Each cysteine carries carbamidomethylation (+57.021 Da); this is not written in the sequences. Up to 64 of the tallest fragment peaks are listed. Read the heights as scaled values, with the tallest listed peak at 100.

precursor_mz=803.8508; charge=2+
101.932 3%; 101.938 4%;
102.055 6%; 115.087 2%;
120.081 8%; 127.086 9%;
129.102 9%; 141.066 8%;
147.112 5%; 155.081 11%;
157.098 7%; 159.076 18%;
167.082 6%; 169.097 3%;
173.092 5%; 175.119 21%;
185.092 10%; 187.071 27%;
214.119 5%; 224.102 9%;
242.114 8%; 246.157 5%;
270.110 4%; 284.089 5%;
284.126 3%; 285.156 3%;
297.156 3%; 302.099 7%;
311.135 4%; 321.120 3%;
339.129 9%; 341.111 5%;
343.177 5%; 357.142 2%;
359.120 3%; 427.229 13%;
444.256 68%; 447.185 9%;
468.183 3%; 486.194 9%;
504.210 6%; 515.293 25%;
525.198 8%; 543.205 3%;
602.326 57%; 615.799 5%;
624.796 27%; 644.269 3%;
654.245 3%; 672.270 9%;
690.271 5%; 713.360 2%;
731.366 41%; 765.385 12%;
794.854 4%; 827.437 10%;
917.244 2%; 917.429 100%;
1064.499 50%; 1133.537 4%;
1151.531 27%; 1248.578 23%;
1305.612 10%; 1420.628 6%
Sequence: GEDGPSFDAESAPTAR [0.99]
Mods: none; Molecular formula: C66H99N19O28; Calculated mass: 1605.6907 Da; Precursor error: -2.3 ppm; Cleavages seen: 12 of 15; From protein: Hyaluronan/mRNA-binding protein domain-containing protein (D9Q98_008216, A0A9D4TGA8); Species: Chlorella vulgaris; Observed mass: 1605.687 Da; Residues the ladder does not order: G1-E2, D8-A9, P13-T14
Peak labels: y9 = 917.429 | y4 = 444.256 | y6 = 602.326 | y10 = 1064.499 | y7 = 731.366 | y11 = 1151.531 | b2 = 187.071 | y12++ = 624.796 | y5 = 515.293 | y12 = 1248.578 | y1 = 175.119 | a2 = 159.076 | y4-NH3 = 427.229 | int GP = 155.081 | int PS = 185.092 | y13 = 1305.612 | int PSFD = 447.185 | int GPS-H2O = 224.102 | int GP-CO = 127.086 | immonium F = 120.081 | b6-H2O = 525.198 | int GPS = 242.114 | b3 = 302.099 | int PS-CO = 157.098 | int PS-H2O = 167.082 | immonium E = 102.055 | y14 = 1420.628 | b7 = 690.271 | b4-H2O = 341.111 | y2 = 246.157 | b3-H2O = 284.089 | int TA = 173.092 | int DGP = 270.110 | prec-H2O++ = 794.854 | b4 = 359.120 | int AP = 169.097 | b6 = 543.205 | y7-H2O = 713.360 | int DGPS = 357.142

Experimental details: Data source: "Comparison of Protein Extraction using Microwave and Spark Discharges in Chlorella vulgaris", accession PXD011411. Organism: Chlorella vulgaris. Pellets bead-homogenised in TRIS/NaCl/TCEP buffer with CHAPS rinse; acetone precipitation, TCEP reduction, iodoacetamide alkylation, trypsin digestion, C18 stage-tip desalting; nano-LC reversed-phase C18 245 min gradient on Q Exactive, DDA Top10 HCD, label-free. Conditions of this sample: material: whole cells; treatment: spark discharge; extract: pellet; time: directly processed. The peptides come from proteins digested with trypsin. The peptide ions were fragmented by HCD; the mass spectrometer was Q Exactive.